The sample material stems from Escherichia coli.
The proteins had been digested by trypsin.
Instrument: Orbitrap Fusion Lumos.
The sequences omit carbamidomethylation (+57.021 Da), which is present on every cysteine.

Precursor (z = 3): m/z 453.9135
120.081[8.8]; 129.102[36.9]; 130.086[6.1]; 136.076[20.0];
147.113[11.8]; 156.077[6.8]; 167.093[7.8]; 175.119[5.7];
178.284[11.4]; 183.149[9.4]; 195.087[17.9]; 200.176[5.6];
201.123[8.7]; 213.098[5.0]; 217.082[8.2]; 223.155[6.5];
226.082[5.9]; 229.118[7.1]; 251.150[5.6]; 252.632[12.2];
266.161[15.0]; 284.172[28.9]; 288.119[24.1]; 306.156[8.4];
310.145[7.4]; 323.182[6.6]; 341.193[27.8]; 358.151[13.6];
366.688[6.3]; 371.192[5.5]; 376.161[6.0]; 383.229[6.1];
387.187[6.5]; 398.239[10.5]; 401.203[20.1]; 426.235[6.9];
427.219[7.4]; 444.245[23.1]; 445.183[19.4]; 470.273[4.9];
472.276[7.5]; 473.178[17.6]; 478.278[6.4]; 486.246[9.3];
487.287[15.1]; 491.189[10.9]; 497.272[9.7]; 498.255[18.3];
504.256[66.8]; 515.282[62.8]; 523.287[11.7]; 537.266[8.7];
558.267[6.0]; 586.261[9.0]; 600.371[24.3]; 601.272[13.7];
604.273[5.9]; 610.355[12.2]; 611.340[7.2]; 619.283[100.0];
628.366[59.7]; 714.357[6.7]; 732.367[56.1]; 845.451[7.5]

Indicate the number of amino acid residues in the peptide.
12 amino acid residues.

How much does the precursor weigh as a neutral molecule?
M = (m/z − 1.00728) × 3 = 1358.719 Da.

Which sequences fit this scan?
KVTDALLDYGHK
Posterior probability: 99%

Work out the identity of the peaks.
mz,ion
129.102,y1-H2O
130.086,y1-NH3
136.076,imm Y
147.113,y1
167.093,internal-GH-CO
195.087,internal-GH
200.176,a2
201.123,internal-VT
217.082,internal-TD
229.118,internal-LD
252.632,y4^2
266.161,y2-H2O
284.172,y2
288.119,internal-TDA
310.145,y5^2
323.182,y3-H2O
341.193,y3
358.151,internal-YGH
366.688,y6^2
387.187,internal-VTDA
401.203,internal-TDAL
426.235,b4-H2O
427.219,b4-NH3
444.245,b4
473.178,internal-DYGH
486.246,y4-H2O
487.287,a5
497.272,b5-H2O
498.255,b5-NH3
504.256,y4
515.282,b5
558.267,y10-NH3^2
600.371,a6
601.272,y5-H2O
610.355,b6-H2O
611.340,b6-NH3
619.283,y5
628.366,b6
714.357,y6-H2O
732.367,y6
845.451,y7

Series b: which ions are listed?
b4, b5 and b6.

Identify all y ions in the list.
y1, y2, y3, y4, y5, y6 and y7.

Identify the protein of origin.
HTH-type transcriptional regulator ArgP (argP, P0A8S3), residues 281 to 292.

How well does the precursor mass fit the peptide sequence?
With a calculated m/z of 453.9137, the error comes to -0.5 ppm.